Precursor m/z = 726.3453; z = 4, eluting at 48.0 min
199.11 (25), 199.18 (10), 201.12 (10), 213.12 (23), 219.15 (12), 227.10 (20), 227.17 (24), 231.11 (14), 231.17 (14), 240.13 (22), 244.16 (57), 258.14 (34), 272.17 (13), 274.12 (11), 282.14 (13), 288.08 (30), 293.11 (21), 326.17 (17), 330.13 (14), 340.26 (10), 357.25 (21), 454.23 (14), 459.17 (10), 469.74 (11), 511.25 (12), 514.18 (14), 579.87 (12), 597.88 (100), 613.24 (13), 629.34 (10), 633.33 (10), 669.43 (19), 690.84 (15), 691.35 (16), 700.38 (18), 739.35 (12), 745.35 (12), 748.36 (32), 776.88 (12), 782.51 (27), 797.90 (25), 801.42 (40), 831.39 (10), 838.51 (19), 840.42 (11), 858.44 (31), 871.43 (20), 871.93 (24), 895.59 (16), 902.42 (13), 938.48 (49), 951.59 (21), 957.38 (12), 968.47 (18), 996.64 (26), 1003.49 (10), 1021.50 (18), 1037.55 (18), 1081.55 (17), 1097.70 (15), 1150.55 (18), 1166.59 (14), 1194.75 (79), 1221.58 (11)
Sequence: [+57.0215]-DDPEVQFSWFVDDVEVHTAQTQPR [0.35]; else something else [0.65]
Marked peaks:
| m/z | ion |
|---|---|
| 272.17 | y2 |
| 629.34 | y5 |
| 700.38 | y6 |
| 801.42 | y7 |
| 938.48 | y8 |
| 469.74 | y8^2 |
| 1037.55 | y9 |
| 1166.59 | y10 |
| 633.33 | y11^2 |
| 690.84 | y12^2 |
| 748.36 | y13^2 |
| 797.90 | y14^2 |
| 871.43 | y15^2 |
| 288.08 | b2 |
| 514.18 | b4 |
| 613.24 | b5 |
| 739.35 | y13-H2O^2 |
| 326.17 | PEV internal |
| 330.13 | VDD internal |
| 454.23 | PEVQ internal |
| 459.17 | DDVE internal |
| 691.35 | y12^2 iso1 |
| 871.93 | y15^2 iso1 |

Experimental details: Proteolytic enzyme: trypsin. Measured on Q Exactive (HCD).